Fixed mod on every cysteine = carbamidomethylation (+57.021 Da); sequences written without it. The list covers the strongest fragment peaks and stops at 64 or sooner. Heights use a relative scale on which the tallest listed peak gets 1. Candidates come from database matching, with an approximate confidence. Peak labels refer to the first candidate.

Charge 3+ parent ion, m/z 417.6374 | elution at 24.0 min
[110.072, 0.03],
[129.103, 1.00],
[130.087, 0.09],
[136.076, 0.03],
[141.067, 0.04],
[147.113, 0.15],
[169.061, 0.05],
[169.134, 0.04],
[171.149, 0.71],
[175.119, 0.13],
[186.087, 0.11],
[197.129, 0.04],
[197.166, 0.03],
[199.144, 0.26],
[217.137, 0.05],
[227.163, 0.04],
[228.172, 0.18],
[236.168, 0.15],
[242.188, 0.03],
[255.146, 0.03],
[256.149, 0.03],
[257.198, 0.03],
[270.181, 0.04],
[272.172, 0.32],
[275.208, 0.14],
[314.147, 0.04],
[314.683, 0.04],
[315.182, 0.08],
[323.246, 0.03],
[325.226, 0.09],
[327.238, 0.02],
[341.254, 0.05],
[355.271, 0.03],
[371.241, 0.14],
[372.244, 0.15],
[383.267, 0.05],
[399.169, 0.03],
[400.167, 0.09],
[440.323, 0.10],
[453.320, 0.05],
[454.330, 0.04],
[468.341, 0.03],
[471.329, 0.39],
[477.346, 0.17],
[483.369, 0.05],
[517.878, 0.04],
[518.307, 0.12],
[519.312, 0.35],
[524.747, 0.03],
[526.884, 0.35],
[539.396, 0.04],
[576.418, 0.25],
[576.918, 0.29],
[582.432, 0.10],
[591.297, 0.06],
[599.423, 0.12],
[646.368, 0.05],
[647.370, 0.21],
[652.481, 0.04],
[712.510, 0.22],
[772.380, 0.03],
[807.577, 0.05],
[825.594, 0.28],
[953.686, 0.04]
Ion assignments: 147.113 y1, 275.208 y2, 471.329 y4, 236.168 y4^2, 599.423 y5, 712.510 y6, 825.594 y7, 953.686 y8, 477.346 y8^2, 526.884 y9^2, 576.418 y10^2, 199.144 b2, 539.396 b5, 652.481 b6, 129.103 y1-H2O, 130.087 y1-NH3, 257.198 y2-H2O, 453.320 y4-H2O, 171.149 a2, 169.134 internal-PV-CO, 197.129 internal-PV, 228.172 internal-VK, 242.188 internal-KI, 325.226 internal-KPV, 327.238 internal-VVK, 341.254 internal-VKI, 355.271 internal-KIL, 440.323 internal-VVKI, 483.369 internal-KILK, 576.918 y10^2 isotope
Peptide: VVVKILKPVKK (firm)
Matched intensity: 67%
Precursor neutral mass: 1249.890 Da
Likely also present: ANQFVPR (2+), giving 175.119 y1, 186.087 b2, 272.172 y2, 314.147 b3, 371.241 y3, 518.307 y4, 646.368 y5

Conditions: Species sampled: Homo sapiens. Digestion of the proteins employed trypsin. Precursor fragmentation: HCD.